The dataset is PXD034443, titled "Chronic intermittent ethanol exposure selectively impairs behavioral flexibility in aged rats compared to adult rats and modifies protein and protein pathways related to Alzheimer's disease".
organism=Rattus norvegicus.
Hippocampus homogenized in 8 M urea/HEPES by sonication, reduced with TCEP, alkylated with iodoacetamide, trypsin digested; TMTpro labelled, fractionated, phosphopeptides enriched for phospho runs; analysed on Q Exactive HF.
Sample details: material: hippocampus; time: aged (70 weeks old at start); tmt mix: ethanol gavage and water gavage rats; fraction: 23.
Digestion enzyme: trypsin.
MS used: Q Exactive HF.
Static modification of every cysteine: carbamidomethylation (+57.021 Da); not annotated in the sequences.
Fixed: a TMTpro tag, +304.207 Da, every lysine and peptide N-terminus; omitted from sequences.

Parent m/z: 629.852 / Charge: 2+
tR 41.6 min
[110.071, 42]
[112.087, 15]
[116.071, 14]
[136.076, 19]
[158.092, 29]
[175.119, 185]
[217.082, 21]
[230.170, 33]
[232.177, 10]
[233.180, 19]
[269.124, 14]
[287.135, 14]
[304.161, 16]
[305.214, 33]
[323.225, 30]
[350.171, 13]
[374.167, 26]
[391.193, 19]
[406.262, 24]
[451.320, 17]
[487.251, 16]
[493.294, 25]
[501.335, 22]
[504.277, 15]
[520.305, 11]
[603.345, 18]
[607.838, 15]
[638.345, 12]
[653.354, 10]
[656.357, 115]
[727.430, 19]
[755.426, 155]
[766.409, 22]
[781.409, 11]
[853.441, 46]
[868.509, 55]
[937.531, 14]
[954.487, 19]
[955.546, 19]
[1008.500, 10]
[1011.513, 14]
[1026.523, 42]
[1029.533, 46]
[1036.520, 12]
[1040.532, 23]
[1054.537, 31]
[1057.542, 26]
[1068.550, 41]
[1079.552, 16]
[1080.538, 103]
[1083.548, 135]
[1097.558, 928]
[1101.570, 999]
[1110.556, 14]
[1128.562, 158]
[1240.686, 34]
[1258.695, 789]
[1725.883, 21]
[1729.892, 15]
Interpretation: TSYVLSER
Conf.: almost certain
Modified residues: only the fixed ones | Theoretical neutral mass: 1257.6890 Da | Matched intensity: 36% | Bond coverage: 7 of 7 | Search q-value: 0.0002 | From protein: Alpha-mannosidase 2C1 (Man2c1, P21139) | Protein positions: 125-132
Peaks accounted for:
[110.071, 42] (n/a)
[112.087, 15] (imm. R-NH3)
[116.071, 14] (n/a)
[136.076, 19] (imm. Y)
[158.092, 29] (y1-NH3+)
[175.119, 185] (y1+)
[217.082, 21] (n/a)
[230.170, 33] (n/a)
[232.177, 10] (n/a)
[233.180, 19] (n/a)
[269.124, 14] (n/a)
[287.135, 14] (y2-NH3+)
[304.161, 16] (y2+)
[305.214, 33] (whole tag)
[323.225, 30] (n/a)
[350.171, 13] (n/a)
[374.167, 26] (y3-NH3+)
[391.193, 19] (y3+)
[406.262, 24] (b1+)
[451.320, 17] (n/a)
[487.251, 16] (y4-NH3+)
[493.294, 25] (b2+)
[501.335, 22] (n/a)
[504.277, 15] (y4+)
[520.305, 11] (n/a)
[603.345, 18] (y5+)
[607.838, 15] (n/a)
[638.345, 12] (b3-H2O+)
[653.354, 10] (n/a)
[656.357, 115] (b3+)
[727.430, 19] (a4+)
[755.426, 155] (b4+)
[766.409, 22] (y6+)
[781.409, 11] (n/a)
[853.441, 46] (y7+)
[868.509, 55] (b5+)
[937.531, 14] (b6-H2O+)
[954.487, 19] (n/a)
[955.546, 19] (b6+)
[1008.500, 10] (n/a)
[1011.513, 14] (n/a)
[1026.523, 42] (n/a)
[1029.533, 46] (n/a)
[1036.520, 12] (n/a)
[1040.532, 23] (n/a)
[1054.537, 31] (n/a)
[1057.542, 26] (n/a)
[1068.550, 41] (n/a)
[1079.552, 16] (n/a)
[1080.538, 103] (n/a)
[1083.548, 135] (n/a)
[1097.558, 928] (n/a)
[1101.570, 999] (n/a)
[1110.556, 14] (n/a)
[1128.562, 158] (n/a)
[1240.686, 34] (n/a)
[1258.695, 789] (precursor+)
[1725.883, 21] (n/a)
[1729.892, 15] (n/a)